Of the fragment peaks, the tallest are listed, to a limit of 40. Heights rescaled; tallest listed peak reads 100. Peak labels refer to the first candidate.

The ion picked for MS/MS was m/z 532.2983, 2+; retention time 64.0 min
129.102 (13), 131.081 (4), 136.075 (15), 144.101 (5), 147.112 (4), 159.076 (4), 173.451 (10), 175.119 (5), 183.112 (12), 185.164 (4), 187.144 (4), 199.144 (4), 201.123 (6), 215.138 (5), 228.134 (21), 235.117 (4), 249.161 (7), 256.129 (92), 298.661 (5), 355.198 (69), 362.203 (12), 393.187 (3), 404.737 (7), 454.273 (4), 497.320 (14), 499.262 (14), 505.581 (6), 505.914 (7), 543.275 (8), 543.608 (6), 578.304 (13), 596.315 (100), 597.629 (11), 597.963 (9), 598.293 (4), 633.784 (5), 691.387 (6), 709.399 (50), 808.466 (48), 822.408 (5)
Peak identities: 129.102 = y1-H2O; 131.081 = int. GT-CO; 147.112 = y1; 159.076 = int. GT; 199.144 = int. VV; 228.134 = a3; 235.117 = int. PH; 256.129 = b3; 298.661 = y6 2+; 355.198 = b4; 362.203 = y4; 393.187 = int. PHGT; 404.737 = y8 2+; 454.273 = y9 2+; 499.262 = y5; 578.304 = y6-H2O; 596.315 = y6; 691.387 = y7-H2O; 709.399 = y7; 808.466 = y8
Proposed sequence: (fo)-GAVVLPHGTGK - fairly high, 85%
Modified residues: formylation on the N-terminus
Elemental formula: C47H78N14O14
Monoisotopic mass: 1062.5822 Da
Error: -0.1 ppm
Share of listed intensity explained: 76%
Cleavages seen: 7 of 10
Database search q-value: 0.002
Neutral mass: 1062.582 Da
Order not fixed by the main ion series: G1-A2, G8-G10

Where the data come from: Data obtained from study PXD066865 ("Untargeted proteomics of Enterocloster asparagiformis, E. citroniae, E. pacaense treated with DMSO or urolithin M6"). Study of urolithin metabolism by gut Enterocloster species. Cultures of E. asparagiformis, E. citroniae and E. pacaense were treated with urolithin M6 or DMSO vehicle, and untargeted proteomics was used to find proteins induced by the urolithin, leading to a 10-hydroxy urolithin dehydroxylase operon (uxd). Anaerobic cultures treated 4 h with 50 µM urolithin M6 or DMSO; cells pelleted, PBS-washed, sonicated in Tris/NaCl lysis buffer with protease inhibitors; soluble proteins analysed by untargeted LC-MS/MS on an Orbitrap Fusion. Experimental condition: material: cell lysate; treatment: vehicle (DMSO); time: 4 h. Cleaved with trypsin. The mass spectrometer was Orbitrap Fusion.